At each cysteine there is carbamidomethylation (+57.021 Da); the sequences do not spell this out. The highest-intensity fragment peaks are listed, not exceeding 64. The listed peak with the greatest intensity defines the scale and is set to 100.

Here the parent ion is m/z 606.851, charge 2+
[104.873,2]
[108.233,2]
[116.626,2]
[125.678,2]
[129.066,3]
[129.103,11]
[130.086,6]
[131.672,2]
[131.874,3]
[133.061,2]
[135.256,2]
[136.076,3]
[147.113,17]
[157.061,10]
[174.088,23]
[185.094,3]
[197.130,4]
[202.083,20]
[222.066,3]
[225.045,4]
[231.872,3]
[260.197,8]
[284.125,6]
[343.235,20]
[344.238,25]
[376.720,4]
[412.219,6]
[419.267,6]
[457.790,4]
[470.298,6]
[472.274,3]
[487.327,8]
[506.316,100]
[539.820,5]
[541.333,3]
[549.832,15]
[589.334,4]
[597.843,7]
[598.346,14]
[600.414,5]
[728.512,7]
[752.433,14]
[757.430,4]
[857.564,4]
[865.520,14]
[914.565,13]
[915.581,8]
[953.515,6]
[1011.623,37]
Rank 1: NSPGEKINLLK (0.99)
Molecular formula: C53H93N15O17 | Theoretical neutral mass: 1211.6874 Da | Share of listed intensity explained: 67% | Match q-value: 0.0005 | Source protein: Interferon-inducible double-stranded RNA-dependent protein kinase activator A (PRKRA, O75569) | Observed mass: 1211.687 Da | Order taken from the database: G4-E5, N8-L9
Assigned peaks:
[104.873,2] <unassigned>
[108.233,2] <unassigned>
[116.626,2] <unassigned>
[125.678,2] <unassigned>
[129.066,3] <unassigned>
[129.103,11] <y1-18>
[130.086,6] <y1-17>
[131.672,2] <unassigned>
[131.874,3] <unassigned>
[133.061,2] <unassigned>
[135.256,2] <unassigned>
[136.076,3] <unassigned>
[147.113,17] <y1>
[157.061,10] <unassigned>
[174.088,23] <a2>
[185.094,3] <internal SP>
[197.130,4] <unassigned>
[202.083,20] <b2>
[222.066,3] <unassigned>
[225.045,4] <unassigned>
[231.872,3] <unassigned>
[260.197,8] <y2>
[284.125,6] <internal PGE>
[343.235,20] <unassigned>
[344.238,25] <unassigned>
[376.720,4] <unassigned>
[412.219,6] <internal PGEK>
[419.267,6] <unassigned>
[457.790,4] <y8^2+>
[470.298,6] <y4-17>
[472.274,3] <unassigned>
[487.327,8] <y4>
[506.316,100] <y9^2+>
[539.820,5] <unassigned>
[541.333,3] <unassigned>
[549.832,15] <y10^2+>
[589.334,4] <unassigned>
[597.843,7] <precursor-18^2+>
[598.346,14] <precursor-17^2+>
[600.414,5] <y5>
[728.512,7] <y6>
[752.433,14] <unassigned>
[757.430,4] <unassigned>
[857.564,4] <unassigned>
[865.520,14] <unassigned>
[914.565,13] <y8>
[915.581,8] <unassigned>
[953.515,6] <b9>
[1011.623,37] <y9>

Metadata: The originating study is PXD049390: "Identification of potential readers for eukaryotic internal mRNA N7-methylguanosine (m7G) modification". Sampled organism(s): Homo sapiens. The sample: strain: HepG2; material: cell lysate; extract: biotinylated RNA probe streptavidin pull-down; fraction: gel band 06. The sample was digested using trypsin. Which instrument? Orbitrap Fusion Lumos.